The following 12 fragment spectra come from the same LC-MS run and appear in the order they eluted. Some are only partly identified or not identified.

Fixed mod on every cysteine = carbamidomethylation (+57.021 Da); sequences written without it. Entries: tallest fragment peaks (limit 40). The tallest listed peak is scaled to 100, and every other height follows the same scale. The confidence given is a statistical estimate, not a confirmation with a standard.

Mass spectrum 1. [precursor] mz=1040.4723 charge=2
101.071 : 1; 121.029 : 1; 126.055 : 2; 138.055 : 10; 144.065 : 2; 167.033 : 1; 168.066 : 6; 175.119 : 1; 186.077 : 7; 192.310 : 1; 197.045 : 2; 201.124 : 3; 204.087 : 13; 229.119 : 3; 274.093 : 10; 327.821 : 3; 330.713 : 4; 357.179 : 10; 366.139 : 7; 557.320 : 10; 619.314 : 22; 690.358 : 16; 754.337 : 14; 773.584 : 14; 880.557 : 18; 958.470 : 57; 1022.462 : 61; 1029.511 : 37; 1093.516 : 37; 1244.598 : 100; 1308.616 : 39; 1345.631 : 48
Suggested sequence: DLQADQTGSAAGQM(ox)AGSQTAR
ID confidence: high, 90%
Could also be: none
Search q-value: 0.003 | Protein's organism: Toxoplasma gondii | Order taken from the database: D1-L2, A4-T7, G8-A10, G12-M14, G16-A20
Fragment annotation:
101.071 : 1 <Q immonium>; 121.029 : 1 <?>; 126.055 : 2 <?>; 138.055 : 10 <?>; 144.065 : 2 <?>; 167.033 : 1 <?>; 168.066 : 6 <?>; 175.119 : 1 <y(1)+>; 186.077 : 7 <?>; 192.310 : 1 <?>; 197.045 : 2 <?>; 201.124 : 3 <a(2)+>; 204.087 : 13 <?>; 229.119 : 3 <b(2)+>; 274.093 : 10 <?>; 327.821 : 3 <?>; 330.713 : 4 <?>; 357.179 : 10 <b(3)+>; 366.139 : 7 <?>; 557.320 : 10 <?>; 619.314 : 22 <y(6)+>; 690.358 : 16 <y(7)+>; 754.337 : 14 <b(7)-H2O+>; 773.584 : 14 <?>; 880.557 : 18 <?>; 958.470 : 57 <y(10)-CH4SO+>; 1022.462 : 61 <y(10)+>; 1029.511 : 37 <y(11)-CH4SO+>; 1093.516 : 37 <y(11)+>; 1244.598 : 100 <y(14)-CH4SO+>; 1308.616 : 39 <y(14)+>; 1345.631 : 48 <?>

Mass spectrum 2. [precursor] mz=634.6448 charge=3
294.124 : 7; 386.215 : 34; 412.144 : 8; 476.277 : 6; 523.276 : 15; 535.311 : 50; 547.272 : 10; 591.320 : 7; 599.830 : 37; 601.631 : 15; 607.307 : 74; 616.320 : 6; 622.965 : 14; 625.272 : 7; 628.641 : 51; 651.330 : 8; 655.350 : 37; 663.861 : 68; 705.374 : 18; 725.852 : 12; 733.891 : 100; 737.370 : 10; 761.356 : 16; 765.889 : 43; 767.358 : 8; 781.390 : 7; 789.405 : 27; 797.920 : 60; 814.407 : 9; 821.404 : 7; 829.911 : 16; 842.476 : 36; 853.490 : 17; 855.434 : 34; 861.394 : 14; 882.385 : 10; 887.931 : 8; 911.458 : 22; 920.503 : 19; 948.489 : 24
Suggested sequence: QDQGM(ox)QEARPQEVLTR
ID confidence: high, 90%
Could also be: none
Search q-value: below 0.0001 | Protein's organism: Toxoplasma gondii | Order taken from the database: Q1-D2, A8-R9, P10-R16
Fragment annotation:
294.124 : 7 <?>; 386.215 : 34 <?>; 412.144 : 8 <b(4)-NH3+>; 476.277 : 6 <?>; 523.276 : 15 <?>; 535.311 : 50 <y(9)++>; 547.272 : 10 <?>; 591.320 : 7 <y(10)-NH3++>; 599.830 : 37 <y(10)++>; 601.631 : 15 <?>; 607.307 : 74 <?>; 616.320 : 6 <?>; 622.965 : 14 <?>; 625.272 : 7 <?>; 628.641 : 51 <precursor-H2O+++>; 651.330 : 8 <?>; 655.350 : 37 <y(11)-NH3++>; 663.861 : 68 <y(11)++>; 705.374 : 18 <y(12)-CH4SO++>; 725.852 : 12 <?>; 733.891 : 100 <y(13)-CH4SO++>; 737.370 : 10 <y(12)++>; 761.356 : 16 <?>; 765.889 : 43 <y(13)++>; 767.358 : 8 <?>; 781.390 : 7 <?>; 789.405 : 27 <?>; 797.920 : 60 <y(14)-CH4SO++>; 814.407 : 9 <?>; 821.404 : 7 <y(14)-NH3++>; 829.911 : 16 <y(14)++>; 842.476 : 36 <y(7)+>; 853.490 : 17 <?>; 855.434 : 34 <?>; 861.394 : 14 <?>; 882.385 : 10 <?>; 887.931 : 8 <?>; 911.458 : 22 <?>; 920.503 : 19 <?>; 948.489 : 24 <?>

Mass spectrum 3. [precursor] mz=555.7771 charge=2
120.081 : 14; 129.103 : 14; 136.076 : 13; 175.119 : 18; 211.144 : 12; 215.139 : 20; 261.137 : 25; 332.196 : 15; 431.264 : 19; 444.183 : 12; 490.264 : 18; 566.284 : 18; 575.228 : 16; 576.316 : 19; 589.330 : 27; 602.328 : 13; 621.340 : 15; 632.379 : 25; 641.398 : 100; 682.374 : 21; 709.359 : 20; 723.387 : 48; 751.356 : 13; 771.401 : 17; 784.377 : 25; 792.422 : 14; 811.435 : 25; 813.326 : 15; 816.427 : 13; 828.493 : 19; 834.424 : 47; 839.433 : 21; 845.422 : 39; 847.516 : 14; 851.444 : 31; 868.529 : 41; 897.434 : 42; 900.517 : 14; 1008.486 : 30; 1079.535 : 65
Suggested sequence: VCQFANMLK
ID confidence: high, 90%
Could also be: none
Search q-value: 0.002 | Order taken from the database: V1-C2, A5-K9
Fragment annotation:
120.081 : 14 <F immonium>; 129.103 : 14 <y(1)-H2O+>; 136.076 : 13 <?>; 175.119 : 18 <?>; 211.144 : 12 <?>; 215.139 : 20 <?>; 261.137 : 25 <?>; 332.196 : 15 <?>; 431.264 : 19 <?>; 444.183 : 12 <?>; 490.264 : 18 <?>; 566.284 : 18 <?>; 575.228 : 16 <?>; 576.316 : 19 <y(5)+>; 589.330 : 27 <?>; 602.328 : 13 <?>; 621.340 : 15 <?>; 632.379 : 25 <?>; 641.398 : 100 <?>; 682.374 : 21 <?>; 709.359 : 20 <?>; 723.387 : 48 <y(6)+>; 751.356 : 13 <?>; 771.401 : 17 <?>; 784.377 : 25 <?>; 792.422 : 14 <?>; 811.435 : 25 <?>; 813.326 : 15 <?>; 816.427 : 13 <?>; 828.493 : 19 <?>; 834.424 : 47 <y(7)-NH3+>; 839.433 : 21 <?>; 845.422 : 39 <?>; 847.516 : 14 <?>; 851.444 : 31 <y(7)+>; 868.529 : 41 <?>; 897.434 : 42 <?>; 900.517 : 14 <?>; 1008.486 : 30 <?>; 1079.535 : 65 <?>

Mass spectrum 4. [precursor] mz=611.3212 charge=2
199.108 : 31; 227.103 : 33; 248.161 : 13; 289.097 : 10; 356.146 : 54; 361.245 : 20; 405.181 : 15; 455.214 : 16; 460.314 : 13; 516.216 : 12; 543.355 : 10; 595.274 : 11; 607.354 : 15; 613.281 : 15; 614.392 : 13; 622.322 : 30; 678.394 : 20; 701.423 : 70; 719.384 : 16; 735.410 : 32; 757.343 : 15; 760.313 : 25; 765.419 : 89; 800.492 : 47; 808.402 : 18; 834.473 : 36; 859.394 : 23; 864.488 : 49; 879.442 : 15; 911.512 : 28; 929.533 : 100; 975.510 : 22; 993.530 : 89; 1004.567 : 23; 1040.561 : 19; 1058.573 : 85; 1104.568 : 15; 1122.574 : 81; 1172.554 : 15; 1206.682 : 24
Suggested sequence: GCAVVLGGVDFK
ID confidence: high, 90%
Could also be: none
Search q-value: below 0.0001 | Protein's organism: Toxoplasma gondii | Order taken from the database: G1-A3, G7-K12
Fragment annotation:
199.108 : 31 <?>; 227.103 : 33 <?>; 248.161 : 13 <?>; 289.097 : 10 <b(3)+>; 356.146 : 54 <?>; 361.245 : 20 <?>; 405.181 : 15 <?>; 455.214 : 16 <?>; 460.314 : 13 <?>; 516.216 : 12 <?>; 543.355 : 10 <?>; 595.274 : 11 <?>; 607.354 : 15 <?>; 613.281 : 15 <?>; 614.392 : 13 <?>; 622.322 : 30 <y(6)+>; 678.394 : 20 <?>; 701.423 : 70 <?>; 719.384 : 16 <?>; 735.410 : 32 <y(7)+>; 757.343 : 15 <?>; 760.313 : 25 <?>; 765.419 : 89 <?>; 800.492 : 47 <?>; 808.402 : 18 <?>; 834.473 : 36 <y(8)+>; 859.394 : 23 <?>; 864.488 : 49 <?>; 879.442 : 15 <?>; 911.512 : 28 <?>; 929.533 : 100 <?>; 975.510 : 22 <?>; 993.530 : 89 <?>; 1004.567 : 23 <?>; 1040.561 : 19 <?>; 1058.573 : 85 <?>; 1104.568 : 15 <?>; 1122.574 : 81 <?>; 1172.554 : 15 <?>; 1206.682 : 24 <?>

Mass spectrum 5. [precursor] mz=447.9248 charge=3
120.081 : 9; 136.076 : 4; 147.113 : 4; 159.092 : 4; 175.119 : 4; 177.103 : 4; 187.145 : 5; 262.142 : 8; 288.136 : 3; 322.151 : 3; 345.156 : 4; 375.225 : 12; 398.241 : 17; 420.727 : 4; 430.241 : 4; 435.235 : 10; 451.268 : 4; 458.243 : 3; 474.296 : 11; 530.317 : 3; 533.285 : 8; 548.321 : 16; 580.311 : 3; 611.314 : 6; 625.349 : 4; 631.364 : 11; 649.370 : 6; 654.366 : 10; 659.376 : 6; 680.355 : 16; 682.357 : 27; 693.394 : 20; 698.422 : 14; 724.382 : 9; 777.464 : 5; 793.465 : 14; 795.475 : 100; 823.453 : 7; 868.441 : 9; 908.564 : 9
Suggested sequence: AGGFTLPSHLLTK
ID confidence: high, 90%
Could also be: none
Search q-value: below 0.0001 | Protein's organism: Toxoplasma gondii | Order taken from the database: A1-T5, S8-H9, L10-T12
Fragment annotation:
120.081 : 9 <F immonium>; 136.076 : 4 <?>; 147.113 : 4 <y(1)+>; 159.092 : 4 <?>; 175.119 : 4 <?>; 177.103 : 4 <?>; 187.145 : 5 <?>; 262.142 : 8 <?>; 288.136 : 3 <?>; 322.151 : 3 <internal PSH>; 345.156 : 4 <?>; 375.225 : 12 <?>; 398.241 : 17 <y(7)++>; 420.727 : 4 <?>; 430.241 : 4 <?>; 435.235 : 10 <internal LPSH>; 451.268 : 4 <internal SHLL>; 458.243 : 3 <?>; 474.296 : 11 <?>; 530.317 : 3 <?>; 533.285 : 8 <?>; 548.321 : 16 <internal PSHLL>; 580.311 : 3 <?>; 611.314 : 6 <?>; 625.349 : 4 <?>; 631.364 : 11 <?>; 649.370 : 6 <internal PSHLLT>; 654.366 : 10 <?>; 659.376 : 6 <?>; 680.355 : 16 <?>; 682.357 : 27 <?>; 693.394 : 20 <?>; 698.422 : 14 <y(6)+>; 724.382 : 9 <?>; 777.464 : 5 <y(7)-H2O+>; 793.465 : 14 <?>; 795.475 : 100 <y(7)+>; 823.453 : 7 <?>; 868.441 : 9 <b(9)+>; 908.564 : 9 <y(8)+>

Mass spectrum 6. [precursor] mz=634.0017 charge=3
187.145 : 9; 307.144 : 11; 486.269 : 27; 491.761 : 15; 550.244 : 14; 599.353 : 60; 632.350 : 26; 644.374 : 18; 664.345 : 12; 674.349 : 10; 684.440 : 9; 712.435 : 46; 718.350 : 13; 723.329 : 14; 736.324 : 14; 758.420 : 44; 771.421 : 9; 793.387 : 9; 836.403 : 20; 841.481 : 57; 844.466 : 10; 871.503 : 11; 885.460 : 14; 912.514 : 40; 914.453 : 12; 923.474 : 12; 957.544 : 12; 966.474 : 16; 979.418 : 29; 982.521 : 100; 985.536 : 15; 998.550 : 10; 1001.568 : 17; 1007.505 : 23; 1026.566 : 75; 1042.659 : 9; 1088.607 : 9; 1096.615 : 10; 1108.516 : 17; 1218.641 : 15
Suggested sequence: TLYQEGLLPNCTLHLK
ID confidence: low, 60%
Could also be: something unlisted (low, 40%)
Fragment annotation:
187.145 : 9 <a(2)+>; 307.144 : 11 <?>; 486.269 : 27 <?>; 491.761 : 15 <y(8)++>; 550.244 : 14 <?>; 599.353 : 60 <?>; 632.350 : 26 <?>; 644.374 : 18 <?>; 664.345 : 12 <?>; 674.349 : 10 <?>; 684.440 : 9 <?>; 712.435 : 46 <?>; 718.350 : 13 <?>; 723.329 : 14 <?>; 736.324 : 14 <?>; 758.420 : 44 <?>; 771.421 : 9 <y(6)+>; 793.387 : 9 <?>; 836.403 : 20 <?>; 841.481 : 57 <?>; 844.466 : 10 <?>; 871.503 : 11 <?>; 885.460 : 14 <y(7)+>; 912.514 : 40 <?>; 914.453 : 12 <?>; 923.474 : 12 <?>; 957.544 : 12 <?>; 966.474 : 16 <?>; 979.418 : 29 <?>; 982.521 : 100 <y(8)+>; 985.536 : 15 <?>; 998.550 : 10 <?>; 1001.568 : 17 <?>; 1007.505 : 23 <?>; 1026.566 : 75 <?>; 1042.659 : 9 <?>; 1088.607 : 9 <?>; 1096.615 : 10 <?>; 1108.516 : 17 <?>; 1218.641 : 15 <?>

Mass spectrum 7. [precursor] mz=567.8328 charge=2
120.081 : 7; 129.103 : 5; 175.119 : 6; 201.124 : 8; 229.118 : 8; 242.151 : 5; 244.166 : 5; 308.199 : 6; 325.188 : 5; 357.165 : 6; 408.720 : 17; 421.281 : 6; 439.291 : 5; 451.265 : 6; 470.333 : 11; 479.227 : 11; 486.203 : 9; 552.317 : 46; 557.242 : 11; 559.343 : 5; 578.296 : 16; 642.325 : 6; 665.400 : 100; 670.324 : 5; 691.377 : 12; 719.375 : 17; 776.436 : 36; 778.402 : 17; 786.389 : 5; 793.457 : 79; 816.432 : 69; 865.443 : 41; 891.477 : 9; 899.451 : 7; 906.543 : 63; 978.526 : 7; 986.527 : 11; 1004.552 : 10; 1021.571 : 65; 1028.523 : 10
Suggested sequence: LDLQITYLR
ID confidence: very high, 99%
Could also be: none
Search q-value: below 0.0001 | Protein's organism: Toxoplasma gondii | Order taken from the database: Y7-L8
Fragment annotation:
120.081 : 7 <?>; 129.103 : 5 <?>; 175.119 : 6 <y(1)+>; 201.124 : 8 <a(2)+>; 229.118 : 8 <b(2)+>; 242.151 : 5 <internal LQ>; 244.166 : 5 <?>; 308.199 : 6 <?>; 325.188 : 5 <?>; 357.165 : 6 <?>; 408.720 : 17 <?>; 421.281 : 6 <?>; 439.291 : 5 <?>; 451.265 : 6 <y(3)+>; 470.333 : 11 <?>; 479.227 : 11 <?>; 486.203 : 9 <?>; 552.317 : 46 <y(4)+>; 557.242 : 11 <?>; 559.343 : 5 <?>; 578.296 : 16 <?>; 642.325 : 6 <?>; 665.400 : 100 <y(5)+>; 670.324 : 5 <?>; 691.377 : 12 <?>; 719.375 : 17 <?>; 776.436 : 36 <y(6)-NH3+>; 778.402 : 17 <?>; 786.389 : 5 <?>; 793.457 : 79 <y(6)+>; 816.432 : 69 <?>; 865.443 : 41 <?>; 891.477 : 9 <?>; 899.451 : 7 <?>; 906.543 : 63 <y(7)+>; 978.526 : 7 <?>; 986.527 : 11 <?>; 1004.552 : 10 <y(8)-NH3+>; 1021.571 : 65 <y(8)+>; 1028.523 : 10 <?>

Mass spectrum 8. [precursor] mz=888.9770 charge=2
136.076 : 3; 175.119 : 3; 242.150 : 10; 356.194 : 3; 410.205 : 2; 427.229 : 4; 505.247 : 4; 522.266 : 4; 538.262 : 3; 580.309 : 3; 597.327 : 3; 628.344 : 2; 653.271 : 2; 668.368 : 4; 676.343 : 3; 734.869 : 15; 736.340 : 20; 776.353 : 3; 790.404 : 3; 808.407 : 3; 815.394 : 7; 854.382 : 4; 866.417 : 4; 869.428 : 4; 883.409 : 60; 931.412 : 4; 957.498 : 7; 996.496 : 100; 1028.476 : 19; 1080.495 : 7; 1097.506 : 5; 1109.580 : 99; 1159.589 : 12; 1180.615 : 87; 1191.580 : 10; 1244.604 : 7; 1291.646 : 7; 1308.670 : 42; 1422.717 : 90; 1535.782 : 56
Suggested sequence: LQINQAIIFCNSVTR
ID confidence: very high, 99%
Could also be: none
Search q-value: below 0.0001 | Protein's organism: Toxoplasma gondii | Order taken from the database: L1-Q2, C10-T14
Fragment annotation:
136.076 : 3 <?>; 175.119 : 3 <y(1)+>; 242.150 : 10 <b(2)+>; 356.194 : 3 <internal QIN>; 410.205 : 2 <?>; 427.229 : 4 <internal INQA>; 505.247 : 4 <?>; 522.266 : 4 <?>; 538.262 : 3 <?>; 580.309 : 3 <b(5)-NH3+>; 597.327 : 3 <b(5)+>; 628.344 : 2 <?>; 653.271 : 2 <?>; 668.368 : 4 <b(6)+>; 676.343 : 3 <?>; 734.869 : 15 <?>; 736.340 : 20 <y(6)+>; 776.353 : 3 <?>; 790.404 : 3 <?>; 808.407 : 3 <?>; 815.394 : 7 <?>; 854.382 : 4 <?>; 866.417 : 4 <?>; 869.428 : 4 <?>; 883.409 : 60 <y(7)+>; 931.412 : 4 <?>; 957.498 : 7 <?>; 996.496 : 100 <y(8)+>; 1028.476 : 19 <?>; 1080.495 : 7 <?>; 1097.506 : 5 <?>; 1109.580 : 99 <y(9)+>; 1159.589 : 12 <?>; 1180.615 : 87 <y(10)+>; 1191.580 : 10 <?>; 1244.604 : 7 <?>; 1291.646 : 7 <y(11)-NH3+>; 1308.670 : 42 <y(11)+>; 1422.717 : 90 <y(12)+>; 1535.782 : 56 <y(13)+>

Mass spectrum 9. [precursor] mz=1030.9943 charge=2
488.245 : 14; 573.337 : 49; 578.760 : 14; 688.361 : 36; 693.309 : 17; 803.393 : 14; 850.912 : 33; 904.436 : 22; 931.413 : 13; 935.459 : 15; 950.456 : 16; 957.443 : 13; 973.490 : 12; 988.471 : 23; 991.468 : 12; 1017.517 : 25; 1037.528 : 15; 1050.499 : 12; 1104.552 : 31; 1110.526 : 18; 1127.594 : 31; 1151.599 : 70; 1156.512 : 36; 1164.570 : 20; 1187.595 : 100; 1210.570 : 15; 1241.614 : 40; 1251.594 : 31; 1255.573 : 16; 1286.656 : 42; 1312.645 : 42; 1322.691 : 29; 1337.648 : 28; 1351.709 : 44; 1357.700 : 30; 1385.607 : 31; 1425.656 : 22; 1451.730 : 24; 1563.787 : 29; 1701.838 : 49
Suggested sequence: AASMPQYAHLMDEAVEVAK
ID confidence: high, 90%
Could also be: none
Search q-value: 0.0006 | Order taken from the database: A1-M4, P5-Y7, M11-K19
Fragment annotation:
488.245 : 14 <?>; 573.337 : 49 <?>; 578.760 : 14 <?>; 688.361 : 36 <?>; 693.309 : 17 <?>; 803.393 : 14 <?>; 850.912 : 33 <y(15)++>; 904.436 : 22 <?>; 931.413 : 13 <?>; 935.459 : 15 <?>; 950.456 : 16 <?>; 957.443 : 13 <?>; 973.490 : 12 <?>; 988.471 : 23 <?>; 991.468 : 12 <y(9)+>; 1017.517 : 25 <?>; 1037.528 : 15 <?>; 1050.499 : 12 <?>; 1104.552 : 31 <y(10)+>; 1110.526 : 18 <?>; 1127.594 : 31 <?>; 1151.599 : 70 <?>; 1156.512 : 36 <?>; 1164.570 : 20 <?>; 1187.595 : 100 <?>; 1210.570 : 15 <?>; 1241.614 : 40 <y(11)+>; 1251.594 : 31 <?>; 1255.573 : 16 <?>; 1286.656 : 42 <?>; 1312.645 : 42 <y(12)+>; 1322.691 : 29 <?>; 1337.648 : 28 <?>; 1351.709 : 44 <?>; 1357.700 : 30 <?>; 1385.607 : 31 <?>; 1425.656 : 22 <?>; 1451.730 : 24 <?>; 1563.787 : 29 <?>; 1701.838 : 49 <?>

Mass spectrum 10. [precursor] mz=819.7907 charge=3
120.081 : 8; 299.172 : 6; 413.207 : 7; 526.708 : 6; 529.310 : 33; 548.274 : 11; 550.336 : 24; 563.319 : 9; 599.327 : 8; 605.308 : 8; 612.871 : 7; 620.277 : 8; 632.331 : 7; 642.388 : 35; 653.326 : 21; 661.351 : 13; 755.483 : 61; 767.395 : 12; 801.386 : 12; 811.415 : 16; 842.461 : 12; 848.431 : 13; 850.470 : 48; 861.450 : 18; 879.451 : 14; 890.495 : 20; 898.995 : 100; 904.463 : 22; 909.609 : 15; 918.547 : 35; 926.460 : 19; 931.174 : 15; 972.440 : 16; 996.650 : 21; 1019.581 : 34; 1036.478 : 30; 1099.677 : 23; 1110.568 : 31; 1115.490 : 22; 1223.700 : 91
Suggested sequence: LTGFELPPPTGISQTYILPTGVR
ID confidence: high, 90%
Could also be: none
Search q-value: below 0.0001 | Protein's organism: Toxoplasma gondii | Order taken from the database: L1-E5, P8-G11, I12-Q14, P19-R23
Fragment annotation:
120.081 : 8 <F immonium>; 299.172 : 6 <?>; 413.207 : 7 <?>; 526.708 : 6 <?>; 529.310 : 33 <y(5)+>; 548.274 : 11 <b(5)+>; 550.336 : 24 <?>; 563.319 : 9 <internal PPPTGI>; 599.327 : 8 <?>; 605.308 : 8 <?>; 612.871 : 7 <?>; 620.277 : 8 <?>; 632.331 : 7 <?>; 642.388 : 35 <y(6)+>; 653.326 : 21 <?>; 661.351 : 13 <b(6)+>; 755.483 : 61 <y(7)+>; 767.395 : 12 <?>; 801.386 : 12 <?>; 811.415 : 16 <?>; 842.461 : 12 <?>; 848.431 : 13 <?>; 850.470 : 48 <y(16)++>; 861.450 : 18 <?>; 879.451 : 14 <?>; 890.495 : 20 <y(17)-NH3++>; 898.995 : 100 <y(17)++>; 904.463 : 22 <?>; 909.609 : 15 <?>; 918.547 : 35 <y(8)+>; 926.460 : 19 <?>; 931.174 : 15 <?>; 972.440 : 16 <?>; 996.650 : 21 <?>; 1019.581 : 34 <y(9)+>; 1036.478 : 30 <?>; 1099.677 : 23 <?>; 1110.568 : 31 <b(11)+>; 1115.490 : 22 <?>; 1223.700 : 91 <?>

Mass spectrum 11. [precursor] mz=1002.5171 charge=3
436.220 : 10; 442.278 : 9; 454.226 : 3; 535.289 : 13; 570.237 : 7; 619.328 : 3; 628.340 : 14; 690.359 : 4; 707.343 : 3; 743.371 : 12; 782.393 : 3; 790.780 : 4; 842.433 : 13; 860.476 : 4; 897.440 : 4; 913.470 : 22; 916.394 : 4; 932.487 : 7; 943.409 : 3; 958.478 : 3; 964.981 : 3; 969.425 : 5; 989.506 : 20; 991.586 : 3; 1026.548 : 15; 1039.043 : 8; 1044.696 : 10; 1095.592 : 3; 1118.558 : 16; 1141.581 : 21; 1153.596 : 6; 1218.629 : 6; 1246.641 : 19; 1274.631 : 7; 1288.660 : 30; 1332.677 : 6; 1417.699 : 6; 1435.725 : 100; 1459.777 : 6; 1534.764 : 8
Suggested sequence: FVPDLEDIVNFEELVKEEGLAEETLK
ID confidence: high, 90%
Could also be: none
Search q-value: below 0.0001 | Protein's organism: Homo sapiens | Order taken from the database: F1-D7, V9-N10, F11-V15, G19-L20, E22-K26
Fragment annotation:
436.220 : 10 <?>; 442.278 : 9 <?>; 454.226 : 3 <?>; 535.289 : 13 <?>; 570.237 : 7 <?>; 619.328 : 3 <y(5)+>; 628.340 : 14 <?>; 690.359 : 4 <y(6)+>; 707.343 : 3 <?>; 743.371 : 12 <?>; 782.393 : 3 <?>; 790.780 : 4 <?>; 842.433 : 13 <?>; 860.476 : 4 <y(8)+>; 897.440 : 4 <?>; 913.470 : 22 <?>; 916.394 : 4 <?>; 932.487 : 7 <y(16)++>; 943.409 : 3 <?>; 958.478 : 3 <?>; 964.981 : 3 <?>; 969.425 : 5 <?>; 989.506 : 20 <y(9)+>; 991.586 : 3 <?>; 1026.548 : 15 <?>; 1039.043 : 8 <y(18)++>; 1044.696 : 10 <?>; 1095.592 : 3 <y(19)++>; 1118.558 : 16 <y(10)+>; 1141.581 : 21 <?>; 1153.596 : 6 <?>; 1218.629 : 6 <?>; 1246.641 : 19 <y(11)+>; 1274.631 : 7 <?>; 1288.660 : 30 <?>; 1332.677 : 6 <?>; 1417.699 : 6 <?>; 1435.725 : 100 <?>; 1459.777 : 6 <?>; 1534.764 : 8 <?>

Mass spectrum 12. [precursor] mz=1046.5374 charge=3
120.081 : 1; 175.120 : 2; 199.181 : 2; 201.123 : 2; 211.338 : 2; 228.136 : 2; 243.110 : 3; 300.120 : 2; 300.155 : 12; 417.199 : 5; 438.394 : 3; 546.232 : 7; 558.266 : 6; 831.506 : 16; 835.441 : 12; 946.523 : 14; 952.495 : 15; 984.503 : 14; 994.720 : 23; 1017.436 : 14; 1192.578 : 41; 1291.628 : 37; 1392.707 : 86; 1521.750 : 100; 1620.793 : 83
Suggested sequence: ADLLNQVSETVFSLVETTEDDKSAASIVR
ID confidence: high, 90%
Could also be: none
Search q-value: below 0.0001 | Protein's organism: Toxoplasma gondii | Order taken from the database: A1-L3, L4-V7, S8-V11, F12-L14, T18-D20, K22-V28
Fragment annotation:
120.081 : 1 <F immonium>; 175.120 : 2 <y(1)+>; 199.181 : 2 <?>; 201.123 : 2 <internal TV>; 211.338 : 2 <?>; 228.136 : 2 <internal LN>; 243.110 : 3 <internal NQ>; 300.120 : 2 <?>; 300.155 : 12 <b(3)+>; 417.199 : 5 <internal VSET>; 438.394 : 3 <?>; 546.232 : 7 <?>; 558.266 : 6 <?>; 831.506 : 16 <y(8)+>; 835.441 : 12 <?>; 946.523 : 14 <y(9)+>; 952.495 : 15 <?>; 984.503 : 14 <y(18)++>; 994.720 : 23 <?>; 1017.436 : 14 <?>; 1192.578 : 41 <y(22)++>; 1291.628 : 37 <y(12)+>; 1392.707 : 86 <y(13)+>; 1521.750 : 100 <y(14)+>; 1620.793 : 83 <y(15)+>

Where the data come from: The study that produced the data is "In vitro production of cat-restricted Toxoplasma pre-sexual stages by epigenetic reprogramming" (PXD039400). Organisms in this study: Homo sapiens and Toxoplasma gondii RH. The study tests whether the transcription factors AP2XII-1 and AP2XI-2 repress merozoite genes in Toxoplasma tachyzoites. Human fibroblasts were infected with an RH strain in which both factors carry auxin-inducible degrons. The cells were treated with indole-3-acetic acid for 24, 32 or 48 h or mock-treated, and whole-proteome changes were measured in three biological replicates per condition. Recorded for this sample: strain: RH AP2XII-1 mAID / AP2XI-2 mAID; material: infected human foreskin fibroblast cells; genotype: AP2XII-1 and AP2XI-2 conditional double knockdown (auxin-inducible degron); treatment: indole-3-acetic acid (AP2 depletion); time: 48 h; medium: DMEM with 10% fetal bovine serum. Peptides were produced with trypsin as the protease. Source instrument: Q Exactive HF.